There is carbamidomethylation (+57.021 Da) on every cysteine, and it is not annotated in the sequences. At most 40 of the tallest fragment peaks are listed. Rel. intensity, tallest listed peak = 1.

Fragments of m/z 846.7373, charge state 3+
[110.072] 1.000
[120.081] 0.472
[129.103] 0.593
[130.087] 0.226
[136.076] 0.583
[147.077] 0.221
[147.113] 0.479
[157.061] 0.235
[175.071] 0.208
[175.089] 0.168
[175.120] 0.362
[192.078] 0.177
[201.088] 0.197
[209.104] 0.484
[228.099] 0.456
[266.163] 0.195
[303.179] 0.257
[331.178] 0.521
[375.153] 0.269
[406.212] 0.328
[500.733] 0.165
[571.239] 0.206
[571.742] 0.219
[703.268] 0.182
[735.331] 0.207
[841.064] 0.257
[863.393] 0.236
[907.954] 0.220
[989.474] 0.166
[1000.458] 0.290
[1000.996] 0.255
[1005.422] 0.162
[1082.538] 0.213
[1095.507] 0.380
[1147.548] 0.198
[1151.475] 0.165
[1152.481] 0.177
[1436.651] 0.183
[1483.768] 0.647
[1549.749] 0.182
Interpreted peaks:
- 147.113: y_1 +K
- 406.212: y_3 +GW[+15.9949]
- 735.331: y_6 +DVD
- 863.393: y_7 +Q
- 1000.458: y_8 +H
- 500.733: y_8²⁺
- 1436.651: y_12
- 1549.749: y_13 +I
- 907.954: y_15²⁺ +HK
- 1000.996: y_17²⁺ +SV
- 1082.538: y_18²⁺ +Y
- 175.071: b_2 +SS
- 375.153: b_4 +AE
- 989.474: b_9
- 1095.507: b_20²⁺
- 129.103: y_1-H2O
- 130.087: y_1-NH3
- 331.178: y_2-H2O
- 157.061: b_2-H2O
- 228.099: b_3-H2O
- 147.077: a_2
- 841.064: precursor-NH3³⁺
- 201.088: internal AE
- 266.163: internal HK
- 110.072: Imm-H
- 120.081: Imm-F
- 136.076: Imm-Y
Candidate: SSAEYSVHKITSTFHQDVDGW[+15.9949]K (confidence 90%)
Formula: C112H164N30O38; Explained intensity: 72%; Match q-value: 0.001; From protein: Laminin subunit gamma-2 (LAMC2, Q13753); Residues: 198-219; Protein's organism: Homo sapiens

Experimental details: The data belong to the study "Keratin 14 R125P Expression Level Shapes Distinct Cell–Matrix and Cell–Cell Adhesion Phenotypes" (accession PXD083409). Source organism: Homo sapiens. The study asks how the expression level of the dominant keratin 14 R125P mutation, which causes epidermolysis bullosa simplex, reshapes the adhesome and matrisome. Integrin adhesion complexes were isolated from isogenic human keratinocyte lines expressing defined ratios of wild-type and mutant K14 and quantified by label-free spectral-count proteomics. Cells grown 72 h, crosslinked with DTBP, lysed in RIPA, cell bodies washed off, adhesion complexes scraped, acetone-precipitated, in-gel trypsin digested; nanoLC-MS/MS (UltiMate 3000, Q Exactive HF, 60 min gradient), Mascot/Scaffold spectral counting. The enzyme used for digestion was trypsin. Instrument = Q Exactive HF.